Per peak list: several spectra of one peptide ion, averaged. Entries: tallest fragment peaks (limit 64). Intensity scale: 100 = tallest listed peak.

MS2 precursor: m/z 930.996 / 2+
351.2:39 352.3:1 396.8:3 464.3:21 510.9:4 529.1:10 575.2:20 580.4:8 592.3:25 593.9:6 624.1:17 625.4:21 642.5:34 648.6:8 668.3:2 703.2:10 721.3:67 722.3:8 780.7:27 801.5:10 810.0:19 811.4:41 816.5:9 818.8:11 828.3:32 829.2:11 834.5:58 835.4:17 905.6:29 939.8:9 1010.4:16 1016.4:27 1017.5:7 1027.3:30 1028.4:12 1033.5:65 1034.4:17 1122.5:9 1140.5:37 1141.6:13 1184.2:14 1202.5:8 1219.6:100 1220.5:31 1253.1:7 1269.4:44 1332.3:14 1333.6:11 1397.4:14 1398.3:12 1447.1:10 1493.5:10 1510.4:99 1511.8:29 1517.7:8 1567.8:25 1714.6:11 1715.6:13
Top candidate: NTEALLWQAIEQLGFK, probability 99%
Theoretical neutral mass: 1859.9781 Da
Cleavages seen: 11 of 15
Source protein: Alpha-mannosidase (ams1, Q9UT61)
Protein positions: 640-655
Taxon: Schizosaccharomyces pombe
Residues whose order the peaks leave open: N1-L5
Fragment matches: 351.2 [y3+]; 352.3 [y3+ isotope]; 464.3 [y4+]; 529.1 [b5+]; 575.2 [y5-NH3+]; 592.3 [y5+]; 624.1 [b6-H2O+]; 625.4 [b6-NH3+]; 642.5 [b6+]; 703.2 [y6-H2O+]; 721.3 [y6+]; 722.3 [y6+ isotope]; 811.4 [b7-NH3+]; 816.5 [y7-H2O+]; 828.3 [b7+]; 829.2 [b7+ isotope]; 834.5 [y7+]; 835.4 [y7+ isotope]; 905.6 [y8+]; 1010.4 [b9-NH3+]; 1016.4 [y9-NH3+]; 1017.5 [y9-NH3+ isotope]; 1027.3 [b9+]; 1028.4 [b9+ isotope]; 1033.5 [y9+]; 1034.4 [y9+ isotope]; 1122.5 [b10-H2O+]; 1140.5 [b10+]; 1141.6 [b10+ isotope]; 1202.5 [y10-NH3+]; 1219.6 [y10+]; 1220.5 [y10+ isotope]; 1269.4 [b11+]; 1567.8 [b14+]; 1714.6 [b15+]; 1715.6 [b15+ isotope]

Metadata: The sample analysed here came from Schizosaccharomyces pombe. The data were collected using CID fragmentation. MS2 resolution: low (0.5 m/z tolerance).